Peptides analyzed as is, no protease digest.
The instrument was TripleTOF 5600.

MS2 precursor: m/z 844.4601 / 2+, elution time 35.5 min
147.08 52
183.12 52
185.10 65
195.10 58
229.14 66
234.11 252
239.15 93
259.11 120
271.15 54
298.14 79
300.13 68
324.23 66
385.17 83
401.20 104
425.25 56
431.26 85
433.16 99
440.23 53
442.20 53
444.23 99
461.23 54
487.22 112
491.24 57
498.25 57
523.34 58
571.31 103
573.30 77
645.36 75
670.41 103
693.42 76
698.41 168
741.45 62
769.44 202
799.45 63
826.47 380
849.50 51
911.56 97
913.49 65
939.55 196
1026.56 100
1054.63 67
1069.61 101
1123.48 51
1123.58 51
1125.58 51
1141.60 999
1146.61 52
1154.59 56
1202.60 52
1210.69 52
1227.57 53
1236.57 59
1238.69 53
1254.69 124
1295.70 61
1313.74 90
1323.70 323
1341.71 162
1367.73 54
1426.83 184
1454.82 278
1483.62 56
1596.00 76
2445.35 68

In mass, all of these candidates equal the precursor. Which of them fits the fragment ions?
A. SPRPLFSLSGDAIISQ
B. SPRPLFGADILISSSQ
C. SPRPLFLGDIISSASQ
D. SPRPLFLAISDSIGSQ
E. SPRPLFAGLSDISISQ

E, that is, SPRPLFAGLSDISISQ. Matched b and y ions per candidate: 6 for A, 7 for B, 5 for C, 6 for D and 13 for E.

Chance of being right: 99%
Annotation: 147.08 is y1; 185.10 is b2; 234.11 is y2; 571.31 is b11^2+; 670.41 is a6; 698.41 is b6; 741.45 is a7; 769.44 is b7; 826.47 is b8; 911.56 is a9; 939.55 is b9; 1026.56 is b10; 1123.58 is b11-H2O; 1141.60 is b11; 1254.69 is b12; 1313.74 is a13; 1323.70 is b13-H2O; 1341.71 is b13; 1426.83 is a14; 1454.82 is b14